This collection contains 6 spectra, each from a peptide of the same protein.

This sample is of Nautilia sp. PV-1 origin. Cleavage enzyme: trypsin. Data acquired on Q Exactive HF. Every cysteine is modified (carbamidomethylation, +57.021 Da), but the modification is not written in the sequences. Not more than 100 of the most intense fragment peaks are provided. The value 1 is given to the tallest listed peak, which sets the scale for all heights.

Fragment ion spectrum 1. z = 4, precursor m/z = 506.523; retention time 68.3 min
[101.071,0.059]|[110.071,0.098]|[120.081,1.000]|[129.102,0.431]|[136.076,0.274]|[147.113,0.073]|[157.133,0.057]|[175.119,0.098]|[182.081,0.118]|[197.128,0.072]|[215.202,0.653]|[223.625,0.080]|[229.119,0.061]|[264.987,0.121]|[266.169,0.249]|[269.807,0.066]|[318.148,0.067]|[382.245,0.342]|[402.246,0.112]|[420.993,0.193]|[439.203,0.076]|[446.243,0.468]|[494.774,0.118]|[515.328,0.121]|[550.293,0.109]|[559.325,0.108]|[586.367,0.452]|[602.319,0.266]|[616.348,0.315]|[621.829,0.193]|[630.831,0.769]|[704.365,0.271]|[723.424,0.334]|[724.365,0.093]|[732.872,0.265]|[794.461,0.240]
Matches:
1) KVAM(ox)IGFGSQGHAHALNLR [99%]
Peak annotations: 175.119 = y1, 402.246 = y3, 515.328 = y4, 586.367 = y5, 723.424 = y6, 794.461 = y7, 494.774 = y9++, 602.319 = y11++, 630.831 = y12++, 704.365 = y13++, 732.872 = y14++, 446.243 = b4, 223.625 = b4++, 559.325 = b5, 616.348 = b6, 550.293 = y10-NH3++, 621.829 = y12-H2O++, 724.365 = y14-NH3++, 382.245 = b4-CH4SO, 318.148 = internal VAM(ox), 101.071 = imm Q, 110.071 = imm H, 120.081 = imm F

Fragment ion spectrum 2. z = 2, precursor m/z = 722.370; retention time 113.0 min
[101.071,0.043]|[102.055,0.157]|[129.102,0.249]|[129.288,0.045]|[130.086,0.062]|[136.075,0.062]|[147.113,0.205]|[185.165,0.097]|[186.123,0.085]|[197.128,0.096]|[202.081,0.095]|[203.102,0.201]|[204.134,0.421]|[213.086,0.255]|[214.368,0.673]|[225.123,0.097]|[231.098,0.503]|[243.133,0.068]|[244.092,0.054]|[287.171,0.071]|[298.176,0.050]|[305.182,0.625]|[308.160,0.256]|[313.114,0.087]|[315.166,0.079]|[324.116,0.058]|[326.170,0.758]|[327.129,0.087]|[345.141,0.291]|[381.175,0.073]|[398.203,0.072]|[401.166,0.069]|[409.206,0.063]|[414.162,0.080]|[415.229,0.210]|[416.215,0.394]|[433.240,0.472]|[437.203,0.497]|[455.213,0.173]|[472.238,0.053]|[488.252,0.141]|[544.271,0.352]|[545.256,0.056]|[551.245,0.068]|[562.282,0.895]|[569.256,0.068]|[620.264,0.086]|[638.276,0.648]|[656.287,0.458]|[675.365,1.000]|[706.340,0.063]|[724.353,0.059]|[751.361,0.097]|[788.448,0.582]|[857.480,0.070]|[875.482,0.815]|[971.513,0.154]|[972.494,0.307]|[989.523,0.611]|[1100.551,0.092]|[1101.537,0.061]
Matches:
1) (pyro)-QLTENSLLEQTGK [99%]
Peak annotations: 147.113 = y1, 204.134 = y2, 305.182 = y3, 433.240 = y4, 562.282 = y5, 675.365 = y6, 788.448 = y7, 875.482 = y8, 989.523 = y9, 225.123 = b2, 326.170 = b3, 455.213 = b4, 569.256 = b5, 656.287 = b6, 129.102 = y1-H2O, 130.086 = y1-NH3, 186.123 = y2-H2O, 287.171 = y3-H2O, 415.229 = y4-H2O, 416.215 = y4-NH3, 544.271 = y5-H2O, 545.256 = y5-NH3, 971.513 = y9-H2O, 972.494 = y9-NH3, 1100.551 = y10-H2O, 1101.537 = y10-NH3, 308.160 = b3-H2O, 437.203 = b4-H2O, 551.245 = b5-H2O, 638.276 = b6-H2O, 751.361 = b7-H2O, 197.128 = a2, 298.176 = a3, 202.081 = internal NS, 203.102 = internal TE-CO, 213.086 = internal TE-H2O, 231.098 = internal TE, 243.133 = internal LE, 244.092 = internal EN, 315.166 = internal NSL, 327.129 = internal TEN-H2O, 345.141 = internal TEN, 472.238 = internal LEQT, 101.071 = imm Q, 102.055 = imm E

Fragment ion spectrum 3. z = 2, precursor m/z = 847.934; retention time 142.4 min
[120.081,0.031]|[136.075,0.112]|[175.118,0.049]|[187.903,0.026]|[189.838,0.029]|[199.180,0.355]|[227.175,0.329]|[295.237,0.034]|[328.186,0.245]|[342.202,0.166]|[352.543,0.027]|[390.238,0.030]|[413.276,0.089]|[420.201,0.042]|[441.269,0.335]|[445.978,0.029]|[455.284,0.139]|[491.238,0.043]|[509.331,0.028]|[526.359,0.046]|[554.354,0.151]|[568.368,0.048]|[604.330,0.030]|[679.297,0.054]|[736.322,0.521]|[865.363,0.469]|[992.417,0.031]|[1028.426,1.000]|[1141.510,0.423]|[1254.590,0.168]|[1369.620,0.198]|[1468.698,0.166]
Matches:
1) LIVDLLYEGGMANMR [99%]
Peak annotations: 175.118 = y1, 420.201 = y3, 491.238 = y4, 679.297 = y6, 736.322 = y7, 865.363 = y8, 1028.426 = y9, 1141.510 = y10, 1254.590 = y11, 1369.620 = y12, 1468.698 = y13, 227.175 = b2, 441.269 = b4, 554.354 = b5, 199.180 = a2, 413.276 = a4, 526.359 = a5, 328.186 = internal IVD, 342.202 = internal DLL, 390.238 = internal LLY, 136.075 = imm Y

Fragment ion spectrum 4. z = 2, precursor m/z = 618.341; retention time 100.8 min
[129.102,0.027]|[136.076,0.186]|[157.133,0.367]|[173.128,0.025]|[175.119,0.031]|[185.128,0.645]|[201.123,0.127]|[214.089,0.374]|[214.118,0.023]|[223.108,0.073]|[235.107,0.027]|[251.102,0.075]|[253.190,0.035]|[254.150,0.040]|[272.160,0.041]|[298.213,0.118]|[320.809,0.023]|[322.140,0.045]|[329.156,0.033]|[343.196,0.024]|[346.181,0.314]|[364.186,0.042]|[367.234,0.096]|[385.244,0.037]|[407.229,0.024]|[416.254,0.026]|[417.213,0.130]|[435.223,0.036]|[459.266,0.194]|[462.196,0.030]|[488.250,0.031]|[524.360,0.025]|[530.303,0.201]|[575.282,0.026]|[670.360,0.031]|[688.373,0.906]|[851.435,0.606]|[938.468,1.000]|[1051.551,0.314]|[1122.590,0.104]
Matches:
1) LALSYASAIGGGR [99%]
Peak annotations: 175.119 = y1, 346.181 = y4, 459.266 = y5, 530.303 = y6, 688.373 = y8, 851.435 = y9, 938.468 = y10, 1051.551 = y11, 1122.590 = y12, 185.128 = b2, 298.213 = b3, 385.244 = b4, 329.156 = y4-NH3, 670.360 = y8-H2O, 417.213 = y9-H2O++, 367.234 = b4-H2O, 157.133 = a2, 173.128 = internal LS-CO, 201.123 = internal LS, 223.108 = internal SY-CO, 235.107 = internal YA, 251.102 = internal SY, 254.150 = internal ALS-H2O, 272.160 = internal ALS, 322.140 = internal SYA, 343.196 = internal ASAI, 364.186 = internal LSY, 435.223 = internal ALSY, 136.076 = imm Y

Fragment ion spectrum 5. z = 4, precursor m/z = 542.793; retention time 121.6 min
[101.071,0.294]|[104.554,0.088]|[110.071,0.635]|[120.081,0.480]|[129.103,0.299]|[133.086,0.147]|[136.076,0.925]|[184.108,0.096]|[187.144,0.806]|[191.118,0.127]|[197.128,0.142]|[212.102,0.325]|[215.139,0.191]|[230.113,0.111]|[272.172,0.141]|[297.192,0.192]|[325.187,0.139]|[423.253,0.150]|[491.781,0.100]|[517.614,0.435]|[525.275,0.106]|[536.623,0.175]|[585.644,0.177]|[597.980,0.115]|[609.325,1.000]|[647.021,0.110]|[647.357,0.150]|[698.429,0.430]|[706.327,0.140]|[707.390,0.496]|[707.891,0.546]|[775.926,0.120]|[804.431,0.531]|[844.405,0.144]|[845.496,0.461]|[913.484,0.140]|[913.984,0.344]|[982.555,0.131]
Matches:
1) GATIAFGHGFNIHFGQIKPR [99%]
Peak annotations: 272.172 = y2, 698.429 = y6, 845.496 = y7, 423.253 = y7++, 982.555 = y8, 491.781 = y8++, 707.390 = y12++, 775.926 = y13++, 517.614 = y13+++, 804.431 = y14++, 536.623 = y14+++, 585.644 = y15+++, 913.484 = y16++, 609.325 = y16+++, 647.021 = y17+++, 230.113 = b3, 212.102 = b3-H2O, 325.187 = b4-H2O, 101.071 = a2, 187.144 = internal TI-CO, 197.128 = internal TI-H2O, 215.139 = internal TI, 110.071 = imm H, 120.081 = imm F, 647.357 = y17+++ isotope, 707.891 = y12++ isotope

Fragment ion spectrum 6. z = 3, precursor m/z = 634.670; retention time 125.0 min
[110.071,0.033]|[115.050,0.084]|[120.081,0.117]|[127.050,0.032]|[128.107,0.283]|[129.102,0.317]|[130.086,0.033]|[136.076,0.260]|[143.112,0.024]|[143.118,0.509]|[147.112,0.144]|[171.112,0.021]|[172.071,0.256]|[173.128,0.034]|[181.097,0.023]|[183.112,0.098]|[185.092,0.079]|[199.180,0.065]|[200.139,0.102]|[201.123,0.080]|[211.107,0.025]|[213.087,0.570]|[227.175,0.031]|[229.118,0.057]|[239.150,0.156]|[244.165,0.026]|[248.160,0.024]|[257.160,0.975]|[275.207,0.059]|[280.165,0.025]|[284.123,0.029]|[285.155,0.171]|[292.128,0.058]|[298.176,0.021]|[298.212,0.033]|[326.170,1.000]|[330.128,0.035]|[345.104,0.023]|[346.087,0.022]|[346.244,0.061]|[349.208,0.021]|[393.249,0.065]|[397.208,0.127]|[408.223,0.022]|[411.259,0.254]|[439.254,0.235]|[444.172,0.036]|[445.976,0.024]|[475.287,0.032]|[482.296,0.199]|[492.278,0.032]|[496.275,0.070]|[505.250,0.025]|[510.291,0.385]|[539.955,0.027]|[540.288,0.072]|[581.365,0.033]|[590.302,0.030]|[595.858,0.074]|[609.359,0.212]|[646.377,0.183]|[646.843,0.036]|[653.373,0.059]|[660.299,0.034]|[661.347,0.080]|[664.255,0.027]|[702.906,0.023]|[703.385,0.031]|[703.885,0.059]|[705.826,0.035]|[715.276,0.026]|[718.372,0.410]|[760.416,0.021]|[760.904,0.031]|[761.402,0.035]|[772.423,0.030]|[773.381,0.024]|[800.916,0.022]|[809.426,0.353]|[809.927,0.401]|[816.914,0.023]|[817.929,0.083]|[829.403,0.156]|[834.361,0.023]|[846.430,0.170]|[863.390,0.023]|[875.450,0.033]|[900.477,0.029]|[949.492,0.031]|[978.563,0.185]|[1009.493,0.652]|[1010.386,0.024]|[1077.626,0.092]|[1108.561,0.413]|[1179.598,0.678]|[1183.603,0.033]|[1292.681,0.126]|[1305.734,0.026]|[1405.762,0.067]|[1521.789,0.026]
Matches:
1) GGGIPDLIAVYQGGEEAKK [99%]
Peak annotations: 147.112 = y1, 275.207 = y2, 346.244 = y3, 475.287 = y4, 661.347 = y6, 718.372 = y7, 846.430 = y8, 1009.493 = y9, 505.250 = y9++, 1108.561 = y10, 1179.598 = y11, 590.302 = y11++, 1292.681 = y12, 646.843 = y12++, 1405.762 = y13, 703.385 = y13++, 760.904 = y14++, 809.426 = y15++, 115.050 = b2, 172.071 = b3, 285.155 = b4, 129.102 = y1-H2O, 130.086 = y1-NH3, 829.403 = y8-NH3, 800.916 = y15-NH3++, 257.160 = a4, 298.212 = internal LIA, 326.170 = internal IPD, 330.128 = internal EEA, 439.254 = internal IPDL, 510.291 = internal PDLIA, 609.359 = internal PDLIAV, 136.076 = imm Y, 761.402 = y14++ isotope, 809.927 = y15++ isotope

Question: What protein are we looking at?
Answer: Ketol-acid reductoisomerase (NADP(+)) (ilvC, B9LA88, Nautilia profundicola).

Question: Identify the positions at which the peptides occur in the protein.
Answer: KVAMIGFGSQGHAHALNLR (20-38), GATIAFGHGFNIHFGQIKPR (102-121), GGGIPDLIAVYQGGEEAKK (145-163), LALSYASAIGGGR (164-176), LIVDLLYEGGMANMR (234-248), QLTENSLLEQTGK (307-319).

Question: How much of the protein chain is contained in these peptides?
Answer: 29% of the protein: 99 of 339 residues.